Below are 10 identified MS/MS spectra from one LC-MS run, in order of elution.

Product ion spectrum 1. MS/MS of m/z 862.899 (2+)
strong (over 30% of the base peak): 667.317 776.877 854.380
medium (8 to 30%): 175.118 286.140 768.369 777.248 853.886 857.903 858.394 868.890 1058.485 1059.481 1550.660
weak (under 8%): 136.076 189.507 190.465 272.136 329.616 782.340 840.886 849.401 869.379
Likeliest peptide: GDIVSSNNRDNTYNR
Probability correct: 90%
Peak identities: 136.076 imm Y | 175.118 y1 | 272.136 y2-NH3 | 286.140 b3 | 667.317 y5 | 768.369 y13-NH3++ | 776.877 y13++ | 782.340 y6 | 853.886 precursor-H2O++ | 854.380 precursor-NH3++ | 1058.485 b10 | 1059.481 b10 M+1 | 1550.660 b14

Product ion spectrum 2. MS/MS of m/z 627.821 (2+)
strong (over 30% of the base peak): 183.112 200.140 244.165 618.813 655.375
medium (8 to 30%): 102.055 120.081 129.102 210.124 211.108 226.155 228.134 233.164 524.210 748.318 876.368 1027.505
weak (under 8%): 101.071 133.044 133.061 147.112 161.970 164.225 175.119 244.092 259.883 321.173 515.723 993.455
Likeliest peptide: QVENEPQSVPK
Probability correct: 90%
Peak identities: 101.071 a1 | 102.055 imm E | 129.102 y1-H2O | 147.112 y1 | 200.140 a2 | 210.124 b2-H2O | 211.108 b2-NH3 | 226.155 y2-H2O | 228.134 b2 | 244.092 EN internal | 244.165 y2 | 618.813 precursor-H2O++ | 655.375 y6 | 993.455 b9-H2O | 1027.505 y9

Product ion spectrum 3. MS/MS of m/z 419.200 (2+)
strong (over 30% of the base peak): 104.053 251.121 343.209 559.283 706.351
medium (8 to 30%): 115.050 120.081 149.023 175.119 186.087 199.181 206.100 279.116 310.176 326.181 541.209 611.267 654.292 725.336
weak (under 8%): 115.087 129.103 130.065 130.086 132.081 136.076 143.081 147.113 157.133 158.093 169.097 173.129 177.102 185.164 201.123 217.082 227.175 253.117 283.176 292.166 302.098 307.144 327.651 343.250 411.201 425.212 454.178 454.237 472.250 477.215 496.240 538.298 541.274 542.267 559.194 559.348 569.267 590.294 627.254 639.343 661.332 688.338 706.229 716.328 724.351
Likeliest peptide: MFSEPAR
Probability correct: 99%
Peak identities: 104.053 imm M | 120.081 imm F | 158.093 y1-NH3 | 169.097 PA internal | 175.119 y1 | 217.082 SE internal | 251.121 a2 | 279.116 b2 | 326.181 y3-NH3 | 343.209 y3 | 454.237 y4-H2O | 472.250 y4 | 541.274 y5-H2O | 559.283 y5 | 688.338 y6-H2O | 706.351 y6

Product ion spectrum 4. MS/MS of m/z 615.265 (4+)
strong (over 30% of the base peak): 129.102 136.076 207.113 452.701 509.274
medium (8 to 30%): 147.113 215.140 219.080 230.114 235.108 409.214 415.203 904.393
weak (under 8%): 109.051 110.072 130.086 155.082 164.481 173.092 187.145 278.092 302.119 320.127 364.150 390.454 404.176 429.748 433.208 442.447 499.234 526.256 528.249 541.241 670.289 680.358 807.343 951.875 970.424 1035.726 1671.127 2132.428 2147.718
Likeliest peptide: AYEATLEKC[+57.0215]C[+57.0215]AAADPHEC[+57.0215]YAK
Probability correct: 90%
Peak identities: 110.072 imm H | 129.102 y1-H2O | 130.086 y1-NH3 | 136.076 imm Y | 147.113 y1 | 155.082 AT-H2O internal | 173.092 AT internal | 187.145 TL-CO internal | 207.113 a2 | 215.140 TL internal | 235.108 b2 | 364.150 b3 | 404.176 y6++ | 452.701 y7++ | 541.241 y4 | 670.289 y5 | 807.343 y6 | 904.393 y7

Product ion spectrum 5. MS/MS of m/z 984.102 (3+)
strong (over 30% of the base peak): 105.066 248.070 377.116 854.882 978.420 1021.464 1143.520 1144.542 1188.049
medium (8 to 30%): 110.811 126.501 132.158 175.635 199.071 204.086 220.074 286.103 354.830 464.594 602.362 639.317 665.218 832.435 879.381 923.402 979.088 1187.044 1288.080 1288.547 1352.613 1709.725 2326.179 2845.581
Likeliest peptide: SC[+57.0215]ESNSPFPVHPGTAEC[+57.0215]C[+57.0215]TTEGLERK
Probability correct: 90%
Peak identities: 220.074 a2 | 248.070 b2 | 377.116 b3 | 602.362 y5 | 665.218 b6 | 854.882 y15++ | 923.402 y16++ | 978.420 precursor-NH3+++ | 1021.464 y18++ | 1143.520 y20++ | 1187.044 y21++

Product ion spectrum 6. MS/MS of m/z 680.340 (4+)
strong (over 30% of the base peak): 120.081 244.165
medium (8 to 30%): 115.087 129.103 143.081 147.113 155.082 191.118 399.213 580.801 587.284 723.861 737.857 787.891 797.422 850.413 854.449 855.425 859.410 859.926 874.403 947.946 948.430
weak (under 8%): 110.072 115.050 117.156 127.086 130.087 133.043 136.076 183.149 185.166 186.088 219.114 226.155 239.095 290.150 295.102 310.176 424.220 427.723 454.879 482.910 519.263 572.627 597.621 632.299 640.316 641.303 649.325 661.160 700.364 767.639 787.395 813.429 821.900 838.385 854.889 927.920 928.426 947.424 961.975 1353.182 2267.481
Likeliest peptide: ITC[+57.0215]HKPDVSHGEIVSGFGPIYNYK
Probability correct: 90%
Peak identities: 110.072 imm H | 120.081 imm F | 127.086 GP-CO internal | 129.103 y1-H2O | 130.087 y1-NH3 | 133.043 imm C(cam) | 136.076 imm Y | 147.113 y1 | 155.082 GP internal | 226.155 KP internal | 310.176 y2 | 399.213 y6++ | 424.220 y3 | 427.723 y7++ | 587.284 y4 | 640.316 b5 | 641.303 b18+++ | 700.364 y5 | 737.857 b13++ | 787.395 b14++ | 787.891 b14++ M+1 | 797.422 y6 | 821.900 b15-H2O++ | 850.413 b16-H2O++ | 854.449 y7 | 859.410 b16++

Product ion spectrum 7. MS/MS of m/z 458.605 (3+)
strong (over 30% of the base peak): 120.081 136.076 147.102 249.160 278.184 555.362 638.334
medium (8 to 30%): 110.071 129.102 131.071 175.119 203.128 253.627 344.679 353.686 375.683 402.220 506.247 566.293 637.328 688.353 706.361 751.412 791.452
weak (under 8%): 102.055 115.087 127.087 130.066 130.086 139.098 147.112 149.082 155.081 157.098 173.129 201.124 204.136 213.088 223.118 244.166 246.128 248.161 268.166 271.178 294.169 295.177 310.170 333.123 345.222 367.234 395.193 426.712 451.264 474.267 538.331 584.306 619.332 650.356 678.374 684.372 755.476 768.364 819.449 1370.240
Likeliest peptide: RHPDLSIPGLLR
Probability correct: 99%
Peak identities: 110.071 imm H | 175.119 y1 | 253.627 b4++ | 268.166 IPG internal | 271.178 y2-NH3 | 278.184 y5++ | 294.169 b2 | 310.170 b5++ | 344.679 b6-H2O++ | 353.686 b6++ | 506.247 b4 | 538.331 y5-NH3 | 555.362 y5 | 619.332 b5 | 688.353 b6-H2O | 706.361 b6 | 755.476 y7 | 791.452 a7 | 819.449 b7

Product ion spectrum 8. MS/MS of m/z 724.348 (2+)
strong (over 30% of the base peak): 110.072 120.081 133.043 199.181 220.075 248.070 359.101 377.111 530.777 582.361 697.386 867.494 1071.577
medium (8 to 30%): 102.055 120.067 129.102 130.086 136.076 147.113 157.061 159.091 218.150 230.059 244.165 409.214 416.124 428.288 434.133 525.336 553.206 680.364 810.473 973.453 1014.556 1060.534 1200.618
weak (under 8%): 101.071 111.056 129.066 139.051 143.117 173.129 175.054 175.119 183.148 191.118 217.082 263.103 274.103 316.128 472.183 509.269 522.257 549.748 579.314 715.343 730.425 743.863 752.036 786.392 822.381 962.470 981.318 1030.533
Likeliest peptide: C[+57.0215]SEGFGIDGPPIAK
Probability correct: 99%
Peak identities: 102.055 imm E | 120.081 imm F | 129.102 y1-H2O | 130.086 y1-NH3 | 133.043 a1 | 147.113 y1 | 217.082 SE internal | 218.150 y2 | 220.075 a2 | 230.059 b2-H2O | 248.070 b2 | 274.103 SEG internal | 359.101 b3-H2O | 377.111 b3 | 416.124 b4-H2O | 428.288 y4 | 434.133 b4 | 525.336 y5 | 582.361 y6 | 680.364 y7-NH3 | 697.386 y7 | 715.343 precursor-H2O++ | 810.473 y8 | 867.494 y9 | 1014.556 y10 | 1071.577 y11 | 1200.618 y12

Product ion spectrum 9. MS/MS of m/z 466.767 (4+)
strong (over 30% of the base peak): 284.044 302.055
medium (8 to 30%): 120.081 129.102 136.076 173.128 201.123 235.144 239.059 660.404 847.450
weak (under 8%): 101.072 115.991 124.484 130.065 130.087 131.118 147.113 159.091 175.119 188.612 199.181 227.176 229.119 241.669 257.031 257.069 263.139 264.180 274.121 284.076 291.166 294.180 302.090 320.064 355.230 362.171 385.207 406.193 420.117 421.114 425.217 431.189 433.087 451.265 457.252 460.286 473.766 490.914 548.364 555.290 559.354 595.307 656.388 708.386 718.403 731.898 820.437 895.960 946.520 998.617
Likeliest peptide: VKDLVTVYVEALKDSGK
Probability correct: 90%
Peak identities: 129.102 y1-H2O | 130.087 y1-NH3 | 136.076 imm Y | 147.113 y1 | 291.166 y3 | 406.193 y4 | 473.766 y9++ | 555.290 y10++ | 656.388 b6 | 718.403 y7 | 847.450 y8 | 946.520 y9

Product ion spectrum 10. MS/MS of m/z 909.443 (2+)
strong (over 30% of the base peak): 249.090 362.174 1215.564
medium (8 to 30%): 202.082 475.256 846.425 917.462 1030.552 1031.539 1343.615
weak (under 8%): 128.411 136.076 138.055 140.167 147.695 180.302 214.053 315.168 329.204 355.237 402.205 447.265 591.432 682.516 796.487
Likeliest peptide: TM[+15.9949]LLQPGESLGSYSYR
Probability correct: 90%
Peak identities: 136.076 imm Y | 249.090 b2 | 362.174 b3 | 447.265 a4 | 475.256 b4 | 1215.564 y11 | 1343.615 y12

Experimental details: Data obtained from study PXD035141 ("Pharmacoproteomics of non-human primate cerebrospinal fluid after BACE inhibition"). Organism(s): Macaca mulatta. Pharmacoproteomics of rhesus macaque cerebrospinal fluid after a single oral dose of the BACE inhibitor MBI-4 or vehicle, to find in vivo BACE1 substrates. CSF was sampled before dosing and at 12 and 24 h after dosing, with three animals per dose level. The protein sample was treated with trypsin for digestion. Acquired on Q Exactive with HCD.